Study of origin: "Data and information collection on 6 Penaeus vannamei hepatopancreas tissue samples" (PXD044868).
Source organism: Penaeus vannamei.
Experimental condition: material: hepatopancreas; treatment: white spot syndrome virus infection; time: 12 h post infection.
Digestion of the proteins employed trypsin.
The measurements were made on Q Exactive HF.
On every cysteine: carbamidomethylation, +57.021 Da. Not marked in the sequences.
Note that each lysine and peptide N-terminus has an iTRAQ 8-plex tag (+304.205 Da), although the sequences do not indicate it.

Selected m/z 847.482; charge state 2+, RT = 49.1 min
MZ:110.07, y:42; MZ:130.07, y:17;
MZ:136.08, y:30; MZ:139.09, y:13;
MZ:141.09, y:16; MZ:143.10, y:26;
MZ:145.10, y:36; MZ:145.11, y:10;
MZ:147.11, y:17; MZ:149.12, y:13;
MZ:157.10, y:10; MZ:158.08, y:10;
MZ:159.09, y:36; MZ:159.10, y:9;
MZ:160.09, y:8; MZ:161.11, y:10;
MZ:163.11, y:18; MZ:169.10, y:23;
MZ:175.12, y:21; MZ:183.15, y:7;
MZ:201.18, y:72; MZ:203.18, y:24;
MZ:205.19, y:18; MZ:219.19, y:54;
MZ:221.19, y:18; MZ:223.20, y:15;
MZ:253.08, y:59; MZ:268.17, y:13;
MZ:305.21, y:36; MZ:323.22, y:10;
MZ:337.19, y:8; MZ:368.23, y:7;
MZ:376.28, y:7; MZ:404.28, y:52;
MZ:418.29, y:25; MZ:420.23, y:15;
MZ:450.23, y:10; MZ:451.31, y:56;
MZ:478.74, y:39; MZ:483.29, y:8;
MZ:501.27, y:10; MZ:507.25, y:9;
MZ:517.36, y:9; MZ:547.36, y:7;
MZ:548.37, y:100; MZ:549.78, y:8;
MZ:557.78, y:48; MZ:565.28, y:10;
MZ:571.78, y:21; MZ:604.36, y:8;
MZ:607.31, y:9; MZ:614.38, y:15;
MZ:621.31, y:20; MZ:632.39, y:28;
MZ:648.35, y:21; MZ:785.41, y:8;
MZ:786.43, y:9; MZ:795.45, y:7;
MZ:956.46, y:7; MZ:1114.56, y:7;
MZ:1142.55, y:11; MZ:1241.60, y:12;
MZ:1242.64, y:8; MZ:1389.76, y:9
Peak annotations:
| m/z | ion |
|---|---|
| 451.31 | y1 |
| 614.38 | y2 |
| 786.43 | y4 |
| 404.28 | b1 |
| 517.36 | b2 |
| 632.39 | b3 |
| 795.45 | b4 |
| 376.28 | a1 |
| 136.08 | Imm-Y |
Interpretation: VIDYLGDYK
Estimated confidence: 0.99
Formula: C65[13C]14H124N16[15N]2O22
Intensity explained: 16%
Backbone bonds with an ion: 7 of 8
Precursor neutral mass: 1692.949 Da
Order not fixed by the main ion series: G6-D7